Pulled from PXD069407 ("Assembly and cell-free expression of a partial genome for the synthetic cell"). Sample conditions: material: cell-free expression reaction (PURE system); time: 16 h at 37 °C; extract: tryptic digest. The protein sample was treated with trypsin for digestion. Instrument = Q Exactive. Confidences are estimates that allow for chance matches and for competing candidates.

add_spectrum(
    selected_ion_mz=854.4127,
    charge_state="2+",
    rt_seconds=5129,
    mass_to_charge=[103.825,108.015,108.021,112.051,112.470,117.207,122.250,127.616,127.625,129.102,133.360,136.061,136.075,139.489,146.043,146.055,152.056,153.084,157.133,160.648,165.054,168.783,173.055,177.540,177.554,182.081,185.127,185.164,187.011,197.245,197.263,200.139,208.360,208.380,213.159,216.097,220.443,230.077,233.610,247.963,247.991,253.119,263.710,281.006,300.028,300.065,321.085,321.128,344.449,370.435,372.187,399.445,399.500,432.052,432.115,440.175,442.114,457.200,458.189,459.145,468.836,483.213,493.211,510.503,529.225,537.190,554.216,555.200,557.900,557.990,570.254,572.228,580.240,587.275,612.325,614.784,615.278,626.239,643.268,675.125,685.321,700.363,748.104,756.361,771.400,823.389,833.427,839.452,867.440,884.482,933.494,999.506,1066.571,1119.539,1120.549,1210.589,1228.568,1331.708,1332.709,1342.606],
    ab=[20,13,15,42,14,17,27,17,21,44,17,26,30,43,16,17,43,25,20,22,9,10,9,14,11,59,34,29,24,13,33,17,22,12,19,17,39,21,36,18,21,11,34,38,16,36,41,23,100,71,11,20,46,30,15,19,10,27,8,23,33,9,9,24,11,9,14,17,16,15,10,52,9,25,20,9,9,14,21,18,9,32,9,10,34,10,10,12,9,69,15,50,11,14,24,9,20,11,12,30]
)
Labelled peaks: 182.081 y1 +Y; 253.119 y2 +A; 372.187 b3 +KNE; 587.275 b5 +SQ; 700.363 b6 +L; 771.400 b7 +A; 884.482 b8 +L; 999.506 b9 +D; 1228.568 b12 +GGD; 614.784 b12^2; 1342.606 b13 +N; 570.254 b5-17; 867.440 b8-17; 1210.589 b12-18; 136.075 Imm-Y
Rank 1: KNESQLALDGGDNLAY
Chance of being right: 99%
Modifications: none; Formula: C72H114N20O28; Precursor error: -0.2 ppm; Intensity explained: 18%; Backbone bonds with an ion: 10 of 15; Protein: Peptide chain release factor 3 (prfC, P0A7I6); Protein positions: 488-503; Termini: one end was not made by the enzyme; Residues the ladder does not order: K1-E3, S4-Q5, G10-D12